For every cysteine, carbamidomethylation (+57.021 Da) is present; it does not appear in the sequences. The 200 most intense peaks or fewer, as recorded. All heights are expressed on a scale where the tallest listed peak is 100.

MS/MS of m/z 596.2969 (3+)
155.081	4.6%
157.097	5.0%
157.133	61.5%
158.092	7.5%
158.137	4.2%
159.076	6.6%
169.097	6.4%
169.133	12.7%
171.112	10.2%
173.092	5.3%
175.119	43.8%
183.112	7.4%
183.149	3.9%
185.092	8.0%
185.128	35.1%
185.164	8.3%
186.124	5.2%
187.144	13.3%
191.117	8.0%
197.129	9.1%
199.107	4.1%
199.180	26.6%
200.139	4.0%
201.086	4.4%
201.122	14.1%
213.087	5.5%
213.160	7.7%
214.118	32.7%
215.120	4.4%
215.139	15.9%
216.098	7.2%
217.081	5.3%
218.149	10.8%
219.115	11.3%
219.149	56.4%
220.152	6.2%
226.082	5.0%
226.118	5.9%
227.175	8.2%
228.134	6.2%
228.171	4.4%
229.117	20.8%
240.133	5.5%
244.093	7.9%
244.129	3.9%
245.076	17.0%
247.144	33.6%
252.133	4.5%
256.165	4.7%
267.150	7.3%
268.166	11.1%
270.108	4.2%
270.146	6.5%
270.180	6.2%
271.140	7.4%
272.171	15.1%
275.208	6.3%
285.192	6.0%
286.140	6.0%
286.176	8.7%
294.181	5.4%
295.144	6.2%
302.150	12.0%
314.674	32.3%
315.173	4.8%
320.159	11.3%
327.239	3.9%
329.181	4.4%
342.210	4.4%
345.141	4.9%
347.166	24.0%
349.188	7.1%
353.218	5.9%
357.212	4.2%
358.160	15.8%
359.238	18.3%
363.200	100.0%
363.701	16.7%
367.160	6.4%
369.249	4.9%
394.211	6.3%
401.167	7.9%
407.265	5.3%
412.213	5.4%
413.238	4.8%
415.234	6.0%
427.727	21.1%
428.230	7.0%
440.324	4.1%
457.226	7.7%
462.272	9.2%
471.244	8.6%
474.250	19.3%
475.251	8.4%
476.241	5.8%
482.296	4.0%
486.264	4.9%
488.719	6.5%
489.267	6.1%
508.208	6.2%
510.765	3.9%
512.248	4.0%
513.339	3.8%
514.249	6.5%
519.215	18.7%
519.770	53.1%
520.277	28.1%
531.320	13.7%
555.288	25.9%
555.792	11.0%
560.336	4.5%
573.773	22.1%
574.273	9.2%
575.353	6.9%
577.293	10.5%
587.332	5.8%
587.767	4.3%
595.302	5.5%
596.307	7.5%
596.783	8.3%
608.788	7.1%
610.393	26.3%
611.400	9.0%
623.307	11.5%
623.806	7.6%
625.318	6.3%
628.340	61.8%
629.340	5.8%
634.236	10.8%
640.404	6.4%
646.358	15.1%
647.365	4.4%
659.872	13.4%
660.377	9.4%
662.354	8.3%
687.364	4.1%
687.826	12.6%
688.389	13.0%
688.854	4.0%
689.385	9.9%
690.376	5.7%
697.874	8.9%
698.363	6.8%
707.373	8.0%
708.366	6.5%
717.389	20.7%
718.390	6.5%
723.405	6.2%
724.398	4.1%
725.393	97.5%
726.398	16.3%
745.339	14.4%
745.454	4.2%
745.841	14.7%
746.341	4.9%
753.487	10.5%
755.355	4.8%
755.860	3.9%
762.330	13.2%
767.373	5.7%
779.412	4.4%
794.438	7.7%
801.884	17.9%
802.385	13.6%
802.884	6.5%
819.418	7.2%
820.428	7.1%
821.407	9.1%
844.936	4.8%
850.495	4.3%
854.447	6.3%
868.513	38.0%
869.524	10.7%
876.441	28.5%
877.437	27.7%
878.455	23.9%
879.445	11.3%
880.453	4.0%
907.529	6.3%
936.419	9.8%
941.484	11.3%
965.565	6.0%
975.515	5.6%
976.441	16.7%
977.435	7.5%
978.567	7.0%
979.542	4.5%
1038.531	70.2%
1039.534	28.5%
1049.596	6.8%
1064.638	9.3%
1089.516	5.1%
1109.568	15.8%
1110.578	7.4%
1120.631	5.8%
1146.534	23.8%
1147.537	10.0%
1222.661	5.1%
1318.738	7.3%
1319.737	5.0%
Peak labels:
- y1+, 175.119
- y3+, 347.166
- y5+, 519.215
- y6+, 634.236
- y7+, 762.330
- y9+, 976.441
- y9++, 488.719
- y10+, 1089.516
- y11+, 1146.534
- y11++, 573.773
- y12++, 623.307
- y13++, 687.826
- y14++, 745.339
- y15++, 801.884
- b2+, 185.128
- b4+, 413.238
- b7+, 698.363
- y1-NH3+, 158.092
- a2+, 157.133
- a2+ M+1, 158.137
- y11++ M+1, 574.273
- y12++ M+1, 623.806
- y14++ M+1, 745.841
- y14++ M+2, 746.341
- y15++ M+1, 802.385
- y15++ M+2, 802.884
- y11+ M+1, 1147.537
Likeliest peptide: ALLDEVGLVDKDGDGDR
Match confidence: very strong, 99%
PTMs: none | Calculated mass: 1785.8745 Da | Explained intensity: 18% | Bond coverage: 12 of 16 | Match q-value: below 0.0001 | From protein: Oligopeptide ABC transporter, periplasmic oligopeptide-binding protein (SPO0706, Q5LVJ5) | Residues: 470-486 | Neutral mass: 1785.869 Da | Residues whose order the peaks leave open: A1-L2, V9-D10, G13-D14, G15-D16

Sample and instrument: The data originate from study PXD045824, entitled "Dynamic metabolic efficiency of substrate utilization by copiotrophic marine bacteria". The study's record names Alteromonas macleodii and Ruegeria pomeroyi DSS-3. Recorded for this sample: strain: DSS-3; material: cells; medium: acetate. Protease used: trypsin. Measured on Orbitrap Fusion.